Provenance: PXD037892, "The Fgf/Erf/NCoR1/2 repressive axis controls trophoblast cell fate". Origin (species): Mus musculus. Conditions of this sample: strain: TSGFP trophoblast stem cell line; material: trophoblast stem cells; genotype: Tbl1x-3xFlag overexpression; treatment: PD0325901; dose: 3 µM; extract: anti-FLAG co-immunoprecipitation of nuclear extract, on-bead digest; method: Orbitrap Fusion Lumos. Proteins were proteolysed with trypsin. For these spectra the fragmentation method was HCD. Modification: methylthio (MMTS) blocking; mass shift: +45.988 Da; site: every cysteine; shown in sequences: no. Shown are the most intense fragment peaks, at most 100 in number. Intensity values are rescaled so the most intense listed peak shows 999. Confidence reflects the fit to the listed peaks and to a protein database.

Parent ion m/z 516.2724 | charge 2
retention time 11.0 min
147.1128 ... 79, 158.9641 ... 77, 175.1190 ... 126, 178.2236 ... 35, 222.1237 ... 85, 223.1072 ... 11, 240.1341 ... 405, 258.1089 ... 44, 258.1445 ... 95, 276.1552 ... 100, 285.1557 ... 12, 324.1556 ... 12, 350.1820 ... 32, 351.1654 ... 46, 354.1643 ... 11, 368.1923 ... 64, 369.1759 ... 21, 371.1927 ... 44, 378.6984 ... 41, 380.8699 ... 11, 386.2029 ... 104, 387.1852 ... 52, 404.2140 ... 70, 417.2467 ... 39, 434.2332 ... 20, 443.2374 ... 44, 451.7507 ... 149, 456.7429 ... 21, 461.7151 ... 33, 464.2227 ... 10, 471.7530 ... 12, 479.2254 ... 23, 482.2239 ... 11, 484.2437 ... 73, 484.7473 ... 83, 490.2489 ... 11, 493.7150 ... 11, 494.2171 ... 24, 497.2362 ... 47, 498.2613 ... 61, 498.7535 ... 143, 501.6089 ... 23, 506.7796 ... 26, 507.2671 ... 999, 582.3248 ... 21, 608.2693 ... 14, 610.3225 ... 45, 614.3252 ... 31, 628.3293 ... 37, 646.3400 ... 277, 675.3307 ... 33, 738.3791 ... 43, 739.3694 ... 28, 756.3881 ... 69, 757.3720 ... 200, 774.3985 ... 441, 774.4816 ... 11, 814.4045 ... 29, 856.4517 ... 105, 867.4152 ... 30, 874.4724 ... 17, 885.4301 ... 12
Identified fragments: 507.27 p-H2O 2+, 774.40 y(6), 240.13 b(2)-H2O, 646.34 y(5), 757.37 y(6)-NH3, 451.75 y(7) 2+, 386.20 b(3), 276.16 y(2), 258.14 b(2), 147.11 y(1), 404.21 y(3), 756.39 b(6), 368.19 b(3)-H2O, 387.19 y(3)-NH3, 497.24 b(4)-H2O, 610.32 b(5)-H2O, 258.11 internal QE, 371.19 internal QEL, 443.24 y(7)-NH3 2+, 738.38 b(6)-H2O, 378.70 b(6) 2+, 628.33 b(5), 867.42 b(7)-H2O, 369.18 b(3)-NH3, 885.43 b(7)
Leading candidate: EKQELQEK (confident, 99%)
Mods: none; Molecular formula: C43H74N12O17; Monoisotopic mass: 1030.5295 Da; Intensity explained: 72%; Bonds covered: 6 of 7; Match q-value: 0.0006; Source protein: Unconventional myosin-XVIIIa (Myo18a, Q9JMH9); Location: 1785-1792; Observed mass: 1030.530 Da